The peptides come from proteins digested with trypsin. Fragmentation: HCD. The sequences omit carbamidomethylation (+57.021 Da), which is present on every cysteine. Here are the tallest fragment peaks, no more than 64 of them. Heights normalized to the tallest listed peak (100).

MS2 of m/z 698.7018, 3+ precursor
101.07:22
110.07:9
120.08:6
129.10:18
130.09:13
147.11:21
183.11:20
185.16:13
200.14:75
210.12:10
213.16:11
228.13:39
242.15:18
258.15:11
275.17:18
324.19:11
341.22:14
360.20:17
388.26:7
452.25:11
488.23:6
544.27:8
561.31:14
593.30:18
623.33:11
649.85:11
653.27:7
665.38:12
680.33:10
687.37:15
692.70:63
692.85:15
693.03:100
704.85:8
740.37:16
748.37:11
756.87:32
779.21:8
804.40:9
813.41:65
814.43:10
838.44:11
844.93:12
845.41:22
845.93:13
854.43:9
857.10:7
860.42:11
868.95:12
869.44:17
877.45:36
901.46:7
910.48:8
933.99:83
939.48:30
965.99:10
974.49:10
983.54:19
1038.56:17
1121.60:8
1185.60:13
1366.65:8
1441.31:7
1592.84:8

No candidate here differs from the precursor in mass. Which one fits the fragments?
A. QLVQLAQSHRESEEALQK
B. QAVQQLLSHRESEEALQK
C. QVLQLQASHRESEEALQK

Answer: C (QVLQLQASHRESEEALQK).

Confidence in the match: almost certain
What each peak is:
y1	147.11
y2	275.17
y3	388.26
y7	804.40
y12++	692.85
y13++	756.87
y14++	813.41
y15++	877.45
y16++	933.99
y17++	983.54
b2	228.13
b3	341.22
b16++	910.48
b17++	974.49
y1-H2O	129.10
y1-NH3	130.09
y2-NH3	258.15
y12-H2O	1366.65
y13-NH3++	748.37
y15-NH3++	868.95
b2-H2O	210.12
b3-NH3	324.19
b4-NH3	452.25
b15-H2O++	844.93
b15-NH3++	845.41
b16-H2O++	901.46
b17-NH3++	965.99
a1	101.07
a2	200.14
precursor-H2O+++	692.70
precursor-NH3+++	693.03
internal-VL-CO	185.16
internal-VL	213.16
internal-LQ	242.15
imm H	110.07
y15-NH3++ isotope	869.44